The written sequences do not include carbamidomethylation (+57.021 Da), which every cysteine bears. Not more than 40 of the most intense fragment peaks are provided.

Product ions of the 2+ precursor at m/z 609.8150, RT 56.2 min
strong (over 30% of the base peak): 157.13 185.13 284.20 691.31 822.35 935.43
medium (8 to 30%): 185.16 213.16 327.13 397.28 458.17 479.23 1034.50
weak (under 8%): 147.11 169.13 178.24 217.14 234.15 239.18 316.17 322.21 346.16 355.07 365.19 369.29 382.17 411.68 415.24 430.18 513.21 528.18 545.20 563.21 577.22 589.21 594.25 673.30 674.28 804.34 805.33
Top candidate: AIVIMPDNMSK, 0.99
Modifications: none | Chemical formula: C52H91N13O16S2 | Error: +0.5 ppm | Explained intensity: 92% | Measured neutral mass: 1217.615 Da | Residues the ladder does not order: A1-I2
Ion assignments:
147.11 → y1
234.15 → y2
365.19 → y3
479.23 → y4
594.25 → y5
691.31 → y6
346.16 → y6 2+
822.35 → y7
411.68 → y7 2+
935.43 → y8
1034.50 → y9
185.13 → b2
284.20 → b3
397.28 → b4
577.22 → y5-NH3
673.30 → y6-H2O
674.28 → y6-NH3
804.34 → y7-H2O
805.33 → y7-NH3
157.13 → a2
369.29 → a4
185.16 → internal IV-CO
213.16 → internal IV
327.13 → internal PDN
458.17 → internal MPDN
545.20 → internal PDNMS

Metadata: Organism(s): Moorella thermoacetica ATCC 39073. Recorded for this sample: strain: ATCC 39073. Proteolysis: trypsin. Instrument: Orbitrap Fusion Lumos, HCD.